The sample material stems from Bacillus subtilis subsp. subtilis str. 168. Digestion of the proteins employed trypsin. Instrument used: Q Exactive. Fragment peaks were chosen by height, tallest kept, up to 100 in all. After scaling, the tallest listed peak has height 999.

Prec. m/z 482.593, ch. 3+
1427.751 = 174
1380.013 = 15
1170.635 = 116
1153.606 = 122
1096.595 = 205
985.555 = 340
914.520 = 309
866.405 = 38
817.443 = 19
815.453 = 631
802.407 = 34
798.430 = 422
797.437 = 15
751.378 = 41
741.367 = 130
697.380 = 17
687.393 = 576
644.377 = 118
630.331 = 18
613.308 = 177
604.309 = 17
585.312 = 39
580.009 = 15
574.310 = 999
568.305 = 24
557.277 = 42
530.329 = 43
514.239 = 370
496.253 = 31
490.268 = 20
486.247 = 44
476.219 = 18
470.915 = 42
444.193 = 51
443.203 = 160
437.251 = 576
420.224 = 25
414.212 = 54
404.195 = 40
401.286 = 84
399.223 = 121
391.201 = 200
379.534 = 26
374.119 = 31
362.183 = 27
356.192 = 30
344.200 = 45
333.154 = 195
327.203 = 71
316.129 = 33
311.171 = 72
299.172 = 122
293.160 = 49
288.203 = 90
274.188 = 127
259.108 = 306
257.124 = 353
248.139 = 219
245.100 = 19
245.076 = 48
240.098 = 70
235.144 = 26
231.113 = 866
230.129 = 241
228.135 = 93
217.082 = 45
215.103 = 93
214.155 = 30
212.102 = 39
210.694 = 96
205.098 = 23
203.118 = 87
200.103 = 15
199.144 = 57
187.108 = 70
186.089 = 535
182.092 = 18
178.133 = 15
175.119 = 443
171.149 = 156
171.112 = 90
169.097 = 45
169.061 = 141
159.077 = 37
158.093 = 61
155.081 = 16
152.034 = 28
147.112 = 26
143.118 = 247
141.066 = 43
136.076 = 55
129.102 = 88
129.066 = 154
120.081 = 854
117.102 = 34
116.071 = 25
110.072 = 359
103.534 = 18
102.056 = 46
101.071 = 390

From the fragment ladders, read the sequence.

A neutral mass of 1444.757 Da follows from the precursor at m/z 482.593 with charge 3+.

In the y series, reading runs from the C-terminus and begins at water plus a proton (19.018):
y1 175.119: +156.101 = R
y2 274.188: +99.069 = V
y3 437.251: +163.063 = Y
y4 574.310: +137.059 = H
y5 687.393: +113.083 = L/I
y6 815.453: +128.060 = Q
y7 914.520: +99.067 = V
y8 985.555: +71.035 = A
y10 1170.635: +185.080 = a gap that may be A + N, or G + Q (this step gives no order)
Interval from the last y ion to the full peptide (MH+): 275.13 = a gap that may be F + Q, or K + M(+15.99) (this step gives no order)

Result: [gap 275.13][gap 185.080]AVQLHYVR, incomplete where a mass is shown. L stands for leucine or isoleucine, which have the same mass.

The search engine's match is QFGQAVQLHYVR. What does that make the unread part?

QF weighs 275.127, for the gap of 275.13.
GQ weighs 185.080, for the gap of 185.080.
The whole peptide comes to 1444.758 Da, against 1444.757 measured.

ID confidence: 0.99
Peak labels: {"y_1": 175.119, "y_2": 274.188, "y_3": 437.251, "y_4": 574.310, "y_5": 687.393, "y_5 2+": 344.200, "y_6": 815.453, "y_7": 914.520, "y_8": 985.555, "y_10": 1170.635, "b_3": 333.154, "y_1-NH3": 158.093, "y_3-NH3": 420.224, "y_4-NH3": 557.277, "y_6-NH3": 798.430, "y_9-NH3": 1096.595, "y_10-NH3": 1153.606, "b_2-NH3": 259.108, "b_3-NH3": 316.129, "b_4-H2O": 443.203, "b_4-NH3": 444.193, "b_5-H2O": 514.239, "b_6-H2O": 613.308, "b_7-H2O": 741.367, "a_1": 101.071, "a_2": 248.139, "internal AV-CO": 143.118, "internal AV": 171.112, "internal GQ": 186.089, "internal QA": 200.103, "internal FG": 205.098, "internal VQ": 228.135, "internal GQA": 257.124, "internal QAV": 299.172, "internal GQAV": 356.192, "internal FGQA": 404.195, "internal LHY": 414.212, "imm H": 110.072, "imm F": 120.081, "imm Y": 136.076}